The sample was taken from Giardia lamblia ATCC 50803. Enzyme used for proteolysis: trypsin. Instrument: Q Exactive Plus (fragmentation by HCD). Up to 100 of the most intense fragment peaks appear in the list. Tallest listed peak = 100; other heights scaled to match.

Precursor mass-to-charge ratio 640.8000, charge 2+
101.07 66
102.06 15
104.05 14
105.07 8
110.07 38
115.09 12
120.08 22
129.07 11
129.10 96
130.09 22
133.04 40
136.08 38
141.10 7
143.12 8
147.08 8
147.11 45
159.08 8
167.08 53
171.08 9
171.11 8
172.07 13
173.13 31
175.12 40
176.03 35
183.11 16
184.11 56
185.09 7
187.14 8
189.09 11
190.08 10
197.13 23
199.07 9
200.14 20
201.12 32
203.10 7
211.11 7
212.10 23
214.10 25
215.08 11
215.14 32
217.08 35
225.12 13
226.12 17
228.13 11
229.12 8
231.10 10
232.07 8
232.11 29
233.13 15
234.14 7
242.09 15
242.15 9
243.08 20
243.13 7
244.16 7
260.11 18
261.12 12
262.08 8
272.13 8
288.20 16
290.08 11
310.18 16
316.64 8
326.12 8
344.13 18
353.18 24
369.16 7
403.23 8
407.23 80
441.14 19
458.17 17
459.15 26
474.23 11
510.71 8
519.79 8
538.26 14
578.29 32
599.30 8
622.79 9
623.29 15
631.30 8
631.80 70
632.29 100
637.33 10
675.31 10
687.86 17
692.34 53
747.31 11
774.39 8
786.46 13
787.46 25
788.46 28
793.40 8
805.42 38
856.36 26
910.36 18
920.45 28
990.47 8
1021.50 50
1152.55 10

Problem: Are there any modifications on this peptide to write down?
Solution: No, none.

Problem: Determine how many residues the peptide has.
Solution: 11 residues long.

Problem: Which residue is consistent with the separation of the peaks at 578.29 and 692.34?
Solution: The residue matching the gap of 114.05 is asparagine (N), residue mass 114.04.

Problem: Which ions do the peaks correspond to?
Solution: 147.11 -> y1, 310.18 -> y2, 407.23 -> y3, 578.29 -> y5, 692.34 -> y6, 805.42 -> y7, 920.45 -> y8, 1021.50 -> y9, 1152.55 -> y10, 260.11 -> b2, 129.10 -> y1-H2O, 130.09 -> y1-NH3, 675.31 -> y6-NH3, 242.09 -> b2-H2O, 243.08 -> b2-NH3, 344.13 -> b3-NH3, 458.17 -> b4-H2O, 459.15 -> b4-NH3, 856.36 -> b8-H2O, 101.07 -> a1, 232.11 -> a2, 631.80 -> prec-H2O++, 632.29 -> prec-NH3++, 104.05 -> Imm-M, 136.08 -> Imm-Y

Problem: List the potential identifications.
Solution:
- QMTDLNGNPYK	firm

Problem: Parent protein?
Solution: Pyrophosphate--fructose 6-phosphate 1-phosphotransferase (GL50803_14993, E2RU81, Giardia intestinalis), residues 486 to 496.

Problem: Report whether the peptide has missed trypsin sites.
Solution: No site was missed.

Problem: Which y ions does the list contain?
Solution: y1, y2, y3, y5, y6, y7, y8, y9 and y10.

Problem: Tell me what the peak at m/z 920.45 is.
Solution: That's y8 at m/z 920.45, in other words the last 8 residues (DLNGNPYK), charge 1+.